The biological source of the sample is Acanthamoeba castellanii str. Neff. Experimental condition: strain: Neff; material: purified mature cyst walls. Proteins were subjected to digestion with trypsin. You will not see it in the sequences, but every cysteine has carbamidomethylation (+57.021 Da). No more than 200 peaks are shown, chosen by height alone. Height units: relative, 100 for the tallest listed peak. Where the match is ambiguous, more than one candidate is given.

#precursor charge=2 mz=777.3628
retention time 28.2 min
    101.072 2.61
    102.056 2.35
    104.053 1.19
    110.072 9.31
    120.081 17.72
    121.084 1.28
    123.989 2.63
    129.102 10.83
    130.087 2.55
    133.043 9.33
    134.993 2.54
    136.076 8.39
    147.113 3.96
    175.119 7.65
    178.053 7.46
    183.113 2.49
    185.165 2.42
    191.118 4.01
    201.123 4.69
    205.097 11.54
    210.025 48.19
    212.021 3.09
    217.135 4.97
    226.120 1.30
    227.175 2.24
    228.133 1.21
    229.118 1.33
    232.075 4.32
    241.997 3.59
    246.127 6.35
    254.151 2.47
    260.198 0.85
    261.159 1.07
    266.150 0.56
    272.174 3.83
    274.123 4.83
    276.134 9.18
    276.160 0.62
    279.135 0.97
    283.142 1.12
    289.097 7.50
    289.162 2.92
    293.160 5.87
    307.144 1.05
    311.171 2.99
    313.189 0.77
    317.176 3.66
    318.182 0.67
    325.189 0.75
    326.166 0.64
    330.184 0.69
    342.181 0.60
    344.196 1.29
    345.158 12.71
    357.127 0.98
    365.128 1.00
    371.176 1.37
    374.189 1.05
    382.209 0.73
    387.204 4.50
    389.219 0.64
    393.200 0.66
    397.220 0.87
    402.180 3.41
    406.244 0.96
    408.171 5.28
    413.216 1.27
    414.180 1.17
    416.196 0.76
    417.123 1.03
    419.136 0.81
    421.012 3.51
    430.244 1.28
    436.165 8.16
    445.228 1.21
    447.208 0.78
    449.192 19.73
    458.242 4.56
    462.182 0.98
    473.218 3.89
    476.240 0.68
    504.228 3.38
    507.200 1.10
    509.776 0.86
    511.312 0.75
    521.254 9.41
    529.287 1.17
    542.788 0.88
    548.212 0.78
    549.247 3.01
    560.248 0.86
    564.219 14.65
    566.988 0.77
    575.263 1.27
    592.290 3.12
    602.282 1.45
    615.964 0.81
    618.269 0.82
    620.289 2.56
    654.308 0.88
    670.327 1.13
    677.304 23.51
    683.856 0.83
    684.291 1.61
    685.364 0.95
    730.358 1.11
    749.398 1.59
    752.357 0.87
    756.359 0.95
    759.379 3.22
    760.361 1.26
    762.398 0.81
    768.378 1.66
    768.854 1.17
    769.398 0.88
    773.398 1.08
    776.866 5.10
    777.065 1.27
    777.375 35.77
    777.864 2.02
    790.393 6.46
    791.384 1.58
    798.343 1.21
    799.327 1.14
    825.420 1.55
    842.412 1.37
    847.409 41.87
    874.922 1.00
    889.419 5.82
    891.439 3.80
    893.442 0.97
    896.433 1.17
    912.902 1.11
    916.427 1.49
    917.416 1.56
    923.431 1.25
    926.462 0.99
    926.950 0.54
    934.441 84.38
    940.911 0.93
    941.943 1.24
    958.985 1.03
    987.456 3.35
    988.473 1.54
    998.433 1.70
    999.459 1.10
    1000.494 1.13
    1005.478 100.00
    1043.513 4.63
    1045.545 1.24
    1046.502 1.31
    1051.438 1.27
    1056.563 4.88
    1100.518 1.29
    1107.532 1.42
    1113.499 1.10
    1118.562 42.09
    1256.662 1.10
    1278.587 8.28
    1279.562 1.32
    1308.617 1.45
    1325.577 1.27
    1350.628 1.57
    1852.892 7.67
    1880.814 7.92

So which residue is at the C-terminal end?
R, arginine.

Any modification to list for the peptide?
No, there is none to report.

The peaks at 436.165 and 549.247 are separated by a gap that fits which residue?
A residue mass of 113.084, that of leucine or isoleucine (L/I), matches the observed gap of 113.082.

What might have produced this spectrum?
FGACLASGIIDCGGR
Assignment confidence: 99%

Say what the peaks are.
y10 1005.478, y9 934.441, y11 1118.562, y8 847.409, y6 677.304, y4 449.192, immonium F 120.081, y5 564.219, int ACL 345.158, b2 205.097, a5 521.254, immonium C(cam) 133.043, b3 276.134, y12 1278.587, b4 436.165, y1 175.119, int GAC 289.097, y7 790.393, int CL-CO 246.127, a4 408.171, int CL 274.123, int ID-CO 201.123, int AC 232.075, int GACL 402.180, a6 592.290, b5 549.247, y3 289.162, b6 620.289, int II 227.175, y9-NH3 917.416, y9-H2O 916.427, int ID 229.118, immonium F isotope 121.084, precursor-NH3++ 768.854, int ACLA 416.196